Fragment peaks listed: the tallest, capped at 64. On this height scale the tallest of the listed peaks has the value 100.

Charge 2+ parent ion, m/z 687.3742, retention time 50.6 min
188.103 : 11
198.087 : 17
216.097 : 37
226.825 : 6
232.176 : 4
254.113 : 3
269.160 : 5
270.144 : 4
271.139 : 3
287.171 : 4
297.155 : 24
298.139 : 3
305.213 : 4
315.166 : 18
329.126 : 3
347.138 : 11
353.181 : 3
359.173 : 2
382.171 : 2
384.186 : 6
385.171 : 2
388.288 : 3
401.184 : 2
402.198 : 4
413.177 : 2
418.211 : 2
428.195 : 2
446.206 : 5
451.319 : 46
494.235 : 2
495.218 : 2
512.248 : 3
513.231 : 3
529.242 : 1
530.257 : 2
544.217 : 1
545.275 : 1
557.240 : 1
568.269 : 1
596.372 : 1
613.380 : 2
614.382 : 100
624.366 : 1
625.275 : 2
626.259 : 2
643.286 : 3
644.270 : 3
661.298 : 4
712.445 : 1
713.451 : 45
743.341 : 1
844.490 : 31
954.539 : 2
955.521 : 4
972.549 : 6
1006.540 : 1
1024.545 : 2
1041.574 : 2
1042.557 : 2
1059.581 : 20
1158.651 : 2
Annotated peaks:
- y1, 451.319
- y2, 614.382
- y3, 713.451
- y4, 844.490
- y5, 972.549
- y6, 1059.581
- y7, 1158.651
- b2, 216.097
- b3, 315.166
- b4, 402.198
- b5, 530.257
- b6, 661.298
- y2-H2O, 596.372
- y5-NH3, 955.521
- y6-H2O, 1041.574
- y6-NH3, 1042.557
- b2-H2O, 198.087
- b3-H2O, 297.155
- b3-NH3, 298.139
- b4-H2O, 384.186
- b4-NH3, 385.171
- b5-H2O, 512.248
- b5-NH3, 513.231
- b6-H2O, 643.286
- b6-NH3, 644.270
- b7-NH3, 743.341
- a2, 188.103
- a3, 287.171
- internal SQM-H2O, 329.126
- internal SQM, 347.138
- internal QMV, 359.173
- internal VSQM, 446.206
- tag ion, 305.213
Assignment: NTVSQMVYK[TMTpro]
Probability: 99%
Modifications: a TMTpro tag on K9 | Elemental formula: C54[13C]7H101N13[15N]2O18S | Theoretical neutral mass: 1372.7345 Da | Precursor mass error: -0.5 ppm | Explained intensity: 87% | Bond coverage: 7 of 8 | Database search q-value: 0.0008 | Measured neutral mass: 1372.734 Da

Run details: Digestion: trypsin. Spectrometer: Orbitrap Fusion Lumos.